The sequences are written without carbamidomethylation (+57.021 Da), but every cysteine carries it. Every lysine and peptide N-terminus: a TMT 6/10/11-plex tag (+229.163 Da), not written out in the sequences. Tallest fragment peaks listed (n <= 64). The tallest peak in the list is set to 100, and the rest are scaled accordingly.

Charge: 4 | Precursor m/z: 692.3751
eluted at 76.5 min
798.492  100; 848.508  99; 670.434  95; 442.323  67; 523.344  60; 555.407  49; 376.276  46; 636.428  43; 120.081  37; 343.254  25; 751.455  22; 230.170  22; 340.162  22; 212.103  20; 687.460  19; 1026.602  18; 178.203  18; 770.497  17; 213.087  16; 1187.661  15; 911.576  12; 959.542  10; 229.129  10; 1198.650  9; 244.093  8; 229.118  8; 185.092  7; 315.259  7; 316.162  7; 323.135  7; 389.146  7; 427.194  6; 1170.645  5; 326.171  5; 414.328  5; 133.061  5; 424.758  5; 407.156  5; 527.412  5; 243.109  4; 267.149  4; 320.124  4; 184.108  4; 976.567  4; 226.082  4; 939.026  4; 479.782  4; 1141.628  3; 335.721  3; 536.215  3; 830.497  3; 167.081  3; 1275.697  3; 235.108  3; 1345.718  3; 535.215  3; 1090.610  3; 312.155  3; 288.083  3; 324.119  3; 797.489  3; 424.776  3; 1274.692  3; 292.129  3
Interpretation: LVIDQIDN(deam)GFFSPNQPDLFK
Estimated confidence: 0.99
Chemical formula: C123[13C]8H198N26[15N]2O37
Theoretical neutral mass: 2765.4682 Da
Precursor mass error: +1.1 ppm
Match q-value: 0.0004
Taxon: Mus musculus
Neutral mass: 2765.471 Da
Stretches of unproven order: none
Assigned peaks:
| m/z | ion |
|---|---|
| 376.28 | y1 +K |
| 523.34 | y2 +F |
| 636.43 | y3 +L |
| 751.46 | y4 +D |
| 848.51 | y5 +P |
| 424.76 | y5^2+ |
| 976.57 | y6 +Q |
| 1090.61 | y7 +N |
| 1187.66 | y8 +P |
| 1274.69 | y9 +S |
| 343.25 | b1 +L |
| 442.32 | b2 +V |
| 555.41 | b3 +I |
| 670.43 | b4 +D |
| 798.49 | b5 +Q |
| 911.58 | b6 +I |
| 1026.60 | b7 +D |
| 1141.63 | b8 +N(deam) |
| 1198.65 | b9 +G |
| 1345.72 | b10 +F |
| 830.50 | y5-H2O |
| 959.54 | y6-NH3 |
| 479.78 | y6-H2O^2+ |
| 1170.65 | y8-NH3 |
| 315.26 | a1 |
| 414.33 | a2 |
| 527.41 | a3 |
| 770.50 | a5 |
| 167.08 | int. SP-H2O |
| 184.11 | int. PN-CO |
| 185.09 | int. SP |
| 212.10 | int. PN |
| 213.09 | int. PD |
| 229.12 | int. ID |
| 235.11 | int. FS |
| 243.11 | int. NQ |
| 244.09 | int. DQ |
| 288.08 | int. DN(deam)G |
| 320.12 | int. N(deam)GF |
| 326.17 | int. PDL |
| 340.16 | int. PNQ |
| 427.19 | int. SPNQ |
| 120.08 | immonium F |
| 230.17 | tag ion |
| 1275.70 | y9 13C |

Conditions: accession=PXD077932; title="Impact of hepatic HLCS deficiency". Source organism: Mus musculus. Proteolytic enzyme: trypsin. Fragmentation by HCD; spectra measured on Orbitrap Fusion Lumos.